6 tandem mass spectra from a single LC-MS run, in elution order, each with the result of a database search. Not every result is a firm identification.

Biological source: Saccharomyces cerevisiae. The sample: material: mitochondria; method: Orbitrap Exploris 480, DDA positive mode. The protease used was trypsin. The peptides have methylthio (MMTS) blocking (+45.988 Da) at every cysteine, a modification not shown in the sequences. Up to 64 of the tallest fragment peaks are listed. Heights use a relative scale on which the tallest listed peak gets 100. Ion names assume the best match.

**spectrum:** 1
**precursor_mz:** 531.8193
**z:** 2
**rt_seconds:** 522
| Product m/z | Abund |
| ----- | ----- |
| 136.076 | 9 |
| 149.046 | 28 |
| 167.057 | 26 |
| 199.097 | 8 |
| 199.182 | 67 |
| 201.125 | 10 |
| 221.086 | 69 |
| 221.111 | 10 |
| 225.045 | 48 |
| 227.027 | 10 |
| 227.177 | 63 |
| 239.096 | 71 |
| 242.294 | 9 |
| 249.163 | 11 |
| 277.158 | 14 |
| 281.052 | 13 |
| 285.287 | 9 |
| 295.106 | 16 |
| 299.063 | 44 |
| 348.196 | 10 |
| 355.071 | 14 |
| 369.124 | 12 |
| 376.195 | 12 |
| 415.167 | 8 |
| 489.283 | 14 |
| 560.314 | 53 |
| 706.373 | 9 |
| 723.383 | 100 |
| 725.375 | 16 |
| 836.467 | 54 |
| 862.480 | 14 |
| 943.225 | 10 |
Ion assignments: nothing assigned
First choice: unknown

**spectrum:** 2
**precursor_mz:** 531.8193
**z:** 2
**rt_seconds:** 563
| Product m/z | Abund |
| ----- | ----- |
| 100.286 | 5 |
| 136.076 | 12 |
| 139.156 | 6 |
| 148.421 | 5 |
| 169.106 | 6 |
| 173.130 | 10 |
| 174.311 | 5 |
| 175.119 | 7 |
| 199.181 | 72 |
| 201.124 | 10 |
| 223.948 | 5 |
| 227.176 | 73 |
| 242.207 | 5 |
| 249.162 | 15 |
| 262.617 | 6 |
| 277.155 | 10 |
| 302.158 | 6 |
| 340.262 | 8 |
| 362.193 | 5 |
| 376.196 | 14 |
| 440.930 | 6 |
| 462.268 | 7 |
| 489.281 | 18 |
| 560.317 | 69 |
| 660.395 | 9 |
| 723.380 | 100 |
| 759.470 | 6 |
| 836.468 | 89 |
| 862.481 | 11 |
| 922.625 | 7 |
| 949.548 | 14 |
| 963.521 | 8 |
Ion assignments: nothing assigned
First choice: no reliable match

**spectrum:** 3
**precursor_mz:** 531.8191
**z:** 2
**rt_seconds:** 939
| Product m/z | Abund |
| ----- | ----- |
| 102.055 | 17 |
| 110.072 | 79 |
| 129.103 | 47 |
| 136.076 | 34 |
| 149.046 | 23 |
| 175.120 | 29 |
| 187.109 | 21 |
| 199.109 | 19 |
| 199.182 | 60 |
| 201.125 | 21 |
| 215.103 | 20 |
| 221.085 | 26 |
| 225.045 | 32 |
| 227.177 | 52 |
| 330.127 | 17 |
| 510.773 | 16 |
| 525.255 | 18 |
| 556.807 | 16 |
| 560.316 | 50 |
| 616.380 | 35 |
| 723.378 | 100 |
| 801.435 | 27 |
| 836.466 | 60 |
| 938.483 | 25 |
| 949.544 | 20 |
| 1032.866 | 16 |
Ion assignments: nothing assigned
First choice: not identified

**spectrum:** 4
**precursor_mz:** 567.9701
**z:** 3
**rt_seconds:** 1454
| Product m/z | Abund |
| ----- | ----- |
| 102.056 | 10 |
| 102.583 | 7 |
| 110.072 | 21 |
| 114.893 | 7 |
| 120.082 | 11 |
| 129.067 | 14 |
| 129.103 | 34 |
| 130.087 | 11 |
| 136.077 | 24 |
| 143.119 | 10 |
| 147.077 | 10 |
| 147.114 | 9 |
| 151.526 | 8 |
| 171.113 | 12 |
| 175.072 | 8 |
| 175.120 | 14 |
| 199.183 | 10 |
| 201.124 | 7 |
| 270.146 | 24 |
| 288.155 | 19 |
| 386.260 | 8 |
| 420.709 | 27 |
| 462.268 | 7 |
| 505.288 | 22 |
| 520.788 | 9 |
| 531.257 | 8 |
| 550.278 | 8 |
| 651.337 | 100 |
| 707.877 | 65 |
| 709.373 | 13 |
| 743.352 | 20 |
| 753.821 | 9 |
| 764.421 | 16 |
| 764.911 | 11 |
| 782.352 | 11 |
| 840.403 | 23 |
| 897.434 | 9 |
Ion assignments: nothing assigned
First choice: unidentified

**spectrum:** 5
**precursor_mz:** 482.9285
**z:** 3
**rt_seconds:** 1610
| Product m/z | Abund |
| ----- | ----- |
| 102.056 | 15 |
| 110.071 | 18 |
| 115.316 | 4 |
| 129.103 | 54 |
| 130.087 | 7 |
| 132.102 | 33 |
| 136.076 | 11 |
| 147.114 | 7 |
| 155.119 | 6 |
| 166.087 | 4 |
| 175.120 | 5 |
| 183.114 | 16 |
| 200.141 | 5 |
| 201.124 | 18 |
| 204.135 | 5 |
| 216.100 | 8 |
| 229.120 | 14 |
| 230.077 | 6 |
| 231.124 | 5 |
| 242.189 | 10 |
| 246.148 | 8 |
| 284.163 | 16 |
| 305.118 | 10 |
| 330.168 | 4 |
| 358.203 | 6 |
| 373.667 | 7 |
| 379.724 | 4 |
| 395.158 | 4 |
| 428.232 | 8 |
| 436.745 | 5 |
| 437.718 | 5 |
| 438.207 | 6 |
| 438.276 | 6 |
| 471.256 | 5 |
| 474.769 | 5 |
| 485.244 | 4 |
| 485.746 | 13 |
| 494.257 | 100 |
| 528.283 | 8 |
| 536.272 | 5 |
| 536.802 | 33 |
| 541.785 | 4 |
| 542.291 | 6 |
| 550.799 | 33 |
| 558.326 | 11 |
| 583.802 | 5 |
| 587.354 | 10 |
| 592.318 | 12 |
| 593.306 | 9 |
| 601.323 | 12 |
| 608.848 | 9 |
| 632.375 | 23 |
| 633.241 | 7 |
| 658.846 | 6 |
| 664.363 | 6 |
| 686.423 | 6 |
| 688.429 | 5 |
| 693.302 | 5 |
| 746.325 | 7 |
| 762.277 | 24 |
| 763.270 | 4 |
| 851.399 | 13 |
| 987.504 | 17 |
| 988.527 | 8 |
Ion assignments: nothing assigned
First choice: unassigned

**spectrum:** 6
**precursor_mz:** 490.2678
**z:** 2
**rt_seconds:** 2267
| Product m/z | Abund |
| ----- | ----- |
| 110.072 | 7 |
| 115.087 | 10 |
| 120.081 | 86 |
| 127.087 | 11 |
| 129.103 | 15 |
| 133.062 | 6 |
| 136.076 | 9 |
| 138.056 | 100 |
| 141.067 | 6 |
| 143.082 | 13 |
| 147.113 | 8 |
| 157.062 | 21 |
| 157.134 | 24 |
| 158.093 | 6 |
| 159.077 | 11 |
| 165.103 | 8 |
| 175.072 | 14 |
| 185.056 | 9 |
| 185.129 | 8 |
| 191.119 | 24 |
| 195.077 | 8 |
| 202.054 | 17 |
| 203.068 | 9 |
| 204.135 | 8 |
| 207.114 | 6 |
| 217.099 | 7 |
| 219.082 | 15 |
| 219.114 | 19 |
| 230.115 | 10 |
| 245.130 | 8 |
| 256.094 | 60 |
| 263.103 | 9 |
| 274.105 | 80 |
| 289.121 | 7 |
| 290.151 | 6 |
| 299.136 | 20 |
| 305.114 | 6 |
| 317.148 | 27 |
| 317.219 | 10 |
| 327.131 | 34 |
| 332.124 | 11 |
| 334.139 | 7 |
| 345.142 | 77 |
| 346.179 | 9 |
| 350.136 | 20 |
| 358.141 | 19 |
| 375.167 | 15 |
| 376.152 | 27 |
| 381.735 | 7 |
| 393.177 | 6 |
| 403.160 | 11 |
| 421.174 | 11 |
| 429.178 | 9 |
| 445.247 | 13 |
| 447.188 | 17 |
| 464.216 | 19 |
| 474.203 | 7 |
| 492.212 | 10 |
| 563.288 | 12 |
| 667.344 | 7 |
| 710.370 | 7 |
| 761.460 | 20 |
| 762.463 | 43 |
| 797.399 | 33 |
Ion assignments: nothing assigned
First choice: unassigned